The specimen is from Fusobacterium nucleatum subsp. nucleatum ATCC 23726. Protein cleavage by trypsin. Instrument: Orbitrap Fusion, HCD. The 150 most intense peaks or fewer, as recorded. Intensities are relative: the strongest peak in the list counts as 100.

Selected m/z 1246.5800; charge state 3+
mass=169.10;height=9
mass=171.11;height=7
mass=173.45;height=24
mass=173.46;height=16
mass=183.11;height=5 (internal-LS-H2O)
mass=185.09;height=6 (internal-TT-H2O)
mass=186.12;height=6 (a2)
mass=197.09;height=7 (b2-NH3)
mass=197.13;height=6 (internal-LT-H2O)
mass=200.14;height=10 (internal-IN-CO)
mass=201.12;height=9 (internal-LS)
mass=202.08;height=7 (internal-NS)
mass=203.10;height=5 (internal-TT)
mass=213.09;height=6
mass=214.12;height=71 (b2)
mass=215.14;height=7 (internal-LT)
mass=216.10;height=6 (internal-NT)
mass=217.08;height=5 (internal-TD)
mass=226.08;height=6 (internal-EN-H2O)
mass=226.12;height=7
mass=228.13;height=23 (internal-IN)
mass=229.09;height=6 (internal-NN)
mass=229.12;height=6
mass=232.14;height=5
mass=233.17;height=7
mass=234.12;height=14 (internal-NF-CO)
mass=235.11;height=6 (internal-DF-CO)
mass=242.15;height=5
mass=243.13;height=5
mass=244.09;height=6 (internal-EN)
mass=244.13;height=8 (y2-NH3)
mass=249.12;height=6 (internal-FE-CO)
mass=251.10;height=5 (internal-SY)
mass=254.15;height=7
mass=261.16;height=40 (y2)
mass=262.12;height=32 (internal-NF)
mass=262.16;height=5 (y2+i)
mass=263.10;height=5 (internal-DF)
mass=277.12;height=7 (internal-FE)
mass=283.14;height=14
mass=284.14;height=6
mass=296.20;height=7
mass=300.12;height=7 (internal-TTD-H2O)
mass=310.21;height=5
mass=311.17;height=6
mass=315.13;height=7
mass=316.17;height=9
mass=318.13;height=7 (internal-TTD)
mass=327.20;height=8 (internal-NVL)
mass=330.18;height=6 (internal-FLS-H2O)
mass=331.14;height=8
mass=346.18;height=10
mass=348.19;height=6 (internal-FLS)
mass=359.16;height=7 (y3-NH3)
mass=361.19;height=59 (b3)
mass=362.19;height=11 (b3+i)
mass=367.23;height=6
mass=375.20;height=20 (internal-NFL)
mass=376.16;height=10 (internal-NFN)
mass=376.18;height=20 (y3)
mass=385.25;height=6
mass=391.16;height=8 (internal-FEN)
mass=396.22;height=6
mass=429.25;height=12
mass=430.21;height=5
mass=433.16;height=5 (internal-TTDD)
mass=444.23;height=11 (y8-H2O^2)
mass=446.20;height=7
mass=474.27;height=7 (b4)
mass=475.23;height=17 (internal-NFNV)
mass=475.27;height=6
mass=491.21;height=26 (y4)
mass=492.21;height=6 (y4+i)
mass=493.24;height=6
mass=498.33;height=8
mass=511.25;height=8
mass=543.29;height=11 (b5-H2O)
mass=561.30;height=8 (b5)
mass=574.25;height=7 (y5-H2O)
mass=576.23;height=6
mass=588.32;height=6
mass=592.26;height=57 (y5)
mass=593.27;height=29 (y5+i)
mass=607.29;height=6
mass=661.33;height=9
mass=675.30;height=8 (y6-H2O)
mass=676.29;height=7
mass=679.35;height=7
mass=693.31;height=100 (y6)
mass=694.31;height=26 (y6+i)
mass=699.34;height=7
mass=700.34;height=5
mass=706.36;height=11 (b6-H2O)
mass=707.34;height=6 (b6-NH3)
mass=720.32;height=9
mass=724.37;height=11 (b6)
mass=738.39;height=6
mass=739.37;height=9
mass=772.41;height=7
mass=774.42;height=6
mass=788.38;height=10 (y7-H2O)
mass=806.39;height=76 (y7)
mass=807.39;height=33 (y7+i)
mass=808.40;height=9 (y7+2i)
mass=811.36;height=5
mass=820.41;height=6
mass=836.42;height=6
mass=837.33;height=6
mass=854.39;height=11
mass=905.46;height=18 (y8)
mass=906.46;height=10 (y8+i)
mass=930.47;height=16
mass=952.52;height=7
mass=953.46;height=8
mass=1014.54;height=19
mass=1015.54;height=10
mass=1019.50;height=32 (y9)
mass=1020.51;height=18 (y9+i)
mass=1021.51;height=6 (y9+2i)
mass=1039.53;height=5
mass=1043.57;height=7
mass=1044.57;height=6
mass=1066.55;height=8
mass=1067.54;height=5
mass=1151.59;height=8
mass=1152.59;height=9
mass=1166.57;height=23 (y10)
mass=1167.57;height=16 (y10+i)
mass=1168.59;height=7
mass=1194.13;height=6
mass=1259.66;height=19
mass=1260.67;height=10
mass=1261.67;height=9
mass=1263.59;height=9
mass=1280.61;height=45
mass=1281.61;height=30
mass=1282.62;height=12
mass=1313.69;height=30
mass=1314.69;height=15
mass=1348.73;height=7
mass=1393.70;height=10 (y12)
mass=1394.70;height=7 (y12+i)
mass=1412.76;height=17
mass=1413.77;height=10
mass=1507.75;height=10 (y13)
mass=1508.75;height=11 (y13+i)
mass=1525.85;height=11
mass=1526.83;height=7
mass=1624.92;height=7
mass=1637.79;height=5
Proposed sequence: VNFLSYINSNQNNTETDFENINFNVLTTDDNK (confident, 99%)
Elemental formula: C161H241N43O60
Calculated monoisotopic mass: 3736.7129 Da
Precursor mass error: +1.4 ppm
Share of listed intensity explained: 61%
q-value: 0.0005
Organism: Fusobacterium nucleatum
Order not shown by the fragments: V1-N2, I7-E19, I21-N22, N31-K32